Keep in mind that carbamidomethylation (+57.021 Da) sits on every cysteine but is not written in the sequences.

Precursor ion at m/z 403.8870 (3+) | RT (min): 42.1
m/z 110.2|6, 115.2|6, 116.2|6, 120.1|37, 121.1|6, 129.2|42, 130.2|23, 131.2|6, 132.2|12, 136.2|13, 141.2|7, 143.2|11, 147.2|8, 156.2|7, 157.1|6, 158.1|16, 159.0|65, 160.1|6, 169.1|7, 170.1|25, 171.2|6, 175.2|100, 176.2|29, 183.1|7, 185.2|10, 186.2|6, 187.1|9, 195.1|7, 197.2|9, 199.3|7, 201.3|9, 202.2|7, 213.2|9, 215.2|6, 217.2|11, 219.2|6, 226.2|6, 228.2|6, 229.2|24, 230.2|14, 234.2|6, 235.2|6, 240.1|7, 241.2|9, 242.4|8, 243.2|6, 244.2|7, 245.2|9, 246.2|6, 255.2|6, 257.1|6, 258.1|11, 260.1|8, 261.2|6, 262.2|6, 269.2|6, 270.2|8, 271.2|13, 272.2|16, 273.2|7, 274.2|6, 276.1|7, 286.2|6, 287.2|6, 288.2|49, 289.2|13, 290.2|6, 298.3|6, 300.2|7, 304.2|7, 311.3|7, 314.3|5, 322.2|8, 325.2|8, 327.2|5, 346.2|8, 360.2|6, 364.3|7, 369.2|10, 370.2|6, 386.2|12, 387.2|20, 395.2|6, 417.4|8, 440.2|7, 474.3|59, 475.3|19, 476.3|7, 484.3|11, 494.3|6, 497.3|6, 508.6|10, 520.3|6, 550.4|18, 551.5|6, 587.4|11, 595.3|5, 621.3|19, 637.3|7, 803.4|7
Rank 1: MKFSELWLR 0.99
Elemental formula: C57H88N14O13S
Precursor mass error: +1.3 ppm
Intensity explained: 33%
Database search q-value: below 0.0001
Protein: Phenylalanine--tRNA ligase beta subunit (pheT, Q8XE32)
Location: 1-9
Order taken from the database: M1-K2
Fragment assignments: y1 +R = 175.2; y2 +L = 288.2; y3 +W = 474.3; y4 +L = 587.4; y6 +SE = 803.4; b2 +MK = 260.1; b4 +FS = 494.3; y1-NH3 = 158.1; y2-H2O = 270.2; y2-NH3 = 271.2; imm(F) = 120.1; imm(W) = 159.0; y3 iso1 = 475.3

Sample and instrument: The biological material was derived from Escherichia coli. Overnight Mueller-Hinton II broth cultures pelleted; lysis in deoxycholate buffer with heat and sonication, reduction, alkylation, acetone precipitation, trypsin digestion; nano-LC C18 90-min gradient, Orbitrap Fusion Lumos DDA, HCD with ion trap MS/MS. Experimental condition: material: cell pellet; medium: Mueller-Hinton II broth; time: overnight culture. The peptides result from digestion with trypsin. Instrument: Orbitrap Fusion Lumos; fragmentation: HCD. MS2 resolution: low (0.5 m/z tolerance).